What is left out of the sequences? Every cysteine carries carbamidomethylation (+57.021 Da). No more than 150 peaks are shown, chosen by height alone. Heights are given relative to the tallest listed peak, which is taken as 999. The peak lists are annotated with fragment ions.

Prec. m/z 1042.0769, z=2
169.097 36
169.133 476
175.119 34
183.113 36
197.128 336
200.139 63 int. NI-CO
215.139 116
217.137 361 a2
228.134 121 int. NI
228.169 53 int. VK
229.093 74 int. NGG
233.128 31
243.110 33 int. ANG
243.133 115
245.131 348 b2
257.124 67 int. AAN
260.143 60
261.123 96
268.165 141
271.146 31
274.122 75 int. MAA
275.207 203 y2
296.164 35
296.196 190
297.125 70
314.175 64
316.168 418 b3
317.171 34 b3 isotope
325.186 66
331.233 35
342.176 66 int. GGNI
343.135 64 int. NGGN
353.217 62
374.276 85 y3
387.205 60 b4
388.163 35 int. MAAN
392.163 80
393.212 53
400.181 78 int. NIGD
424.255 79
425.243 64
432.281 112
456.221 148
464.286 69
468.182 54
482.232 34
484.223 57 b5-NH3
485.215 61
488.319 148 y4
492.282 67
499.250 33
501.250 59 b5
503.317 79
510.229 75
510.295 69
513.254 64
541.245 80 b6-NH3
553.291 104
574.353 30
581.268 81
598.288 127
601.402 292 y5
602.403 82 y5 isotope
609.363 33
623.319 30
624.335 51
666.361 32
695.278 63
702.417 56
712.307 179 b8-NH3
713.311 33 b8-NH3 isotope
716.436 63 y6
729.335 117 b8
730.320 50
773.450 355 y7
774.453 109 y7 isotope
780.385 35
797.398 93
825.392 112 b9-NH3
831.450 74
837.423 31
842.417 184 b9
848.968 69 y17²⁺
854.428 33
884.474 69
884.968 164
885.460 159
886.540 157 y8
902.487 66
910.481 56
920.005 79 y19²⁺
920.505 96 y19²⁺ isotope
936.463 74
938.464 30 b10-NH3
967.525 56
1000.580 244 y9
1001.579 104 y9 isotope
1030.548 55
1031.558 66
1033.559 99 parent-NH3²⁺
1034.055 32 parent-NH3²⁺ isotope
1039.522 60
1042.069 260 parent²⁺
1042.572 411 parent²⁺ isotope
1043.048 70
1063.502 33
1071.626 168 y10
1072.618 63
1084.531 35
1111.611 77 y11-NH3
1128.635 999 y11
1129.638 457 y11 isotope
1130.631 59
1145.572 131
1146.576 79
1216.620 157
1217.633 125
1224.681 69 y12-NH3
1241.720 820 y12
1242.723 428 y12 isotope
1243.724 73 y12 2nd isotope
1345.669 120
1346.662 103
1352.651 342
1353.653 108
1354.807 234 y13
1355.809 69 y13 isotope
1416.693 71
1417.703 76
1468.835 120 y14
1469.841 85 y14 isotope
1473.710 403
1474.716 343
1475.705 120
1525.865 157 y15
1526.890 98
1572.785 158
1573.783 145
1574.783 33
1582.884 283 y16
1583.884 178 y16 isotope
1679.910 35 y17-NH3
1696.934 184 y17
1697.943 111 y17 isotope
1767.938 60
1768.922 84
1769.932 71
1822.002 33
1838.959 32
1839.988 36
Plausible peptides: {"IMAANGGNILGANIGDLNVKK": 0.90}
Modified residues: none; Chemical formula: C89H155N27O28S; Precursor mass error: +6.6 ppm; Matched intensity: 56%; From protein: Lipoprotein (SPO0504, Q5LW39); Taxon: Ruegeria pomeroyi; Measured neutral mass: 2082.139 Da
Apparently also in the isolation window: ELAPVVGAEADQAEQAATLAK (2+), giving 243.133 is b2, 331.233 is y3, 432.281 is y4, 503.317 is y5, 510.295 is b5, 574.353 is y6, 609.363 is b6, 702.417 is y7, 831.450 is y8, 902.487 is y9, 1030.548 is y10, 1145.572 is y11, 1216.620 is y12, 1416.693 is y14, 1473.710 is y15, 1572.785 is y16

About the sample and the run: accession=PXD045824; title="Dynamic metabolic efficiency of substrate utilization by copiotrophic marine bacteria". Organisms in this study: Alteromonas macleodii and Ruegeria pomeroyi DSS-3. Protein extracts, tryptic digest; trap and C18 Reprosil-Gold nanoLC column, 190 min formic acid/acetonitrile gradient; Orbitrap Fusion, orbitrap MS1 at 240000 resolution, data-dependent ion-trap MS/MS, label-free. Sample conditions: strain: DSS-3; material: cells; medium: acetate. The enzyme used for digestion was trypsin. These spectra were measured on Orbitrap Fusion.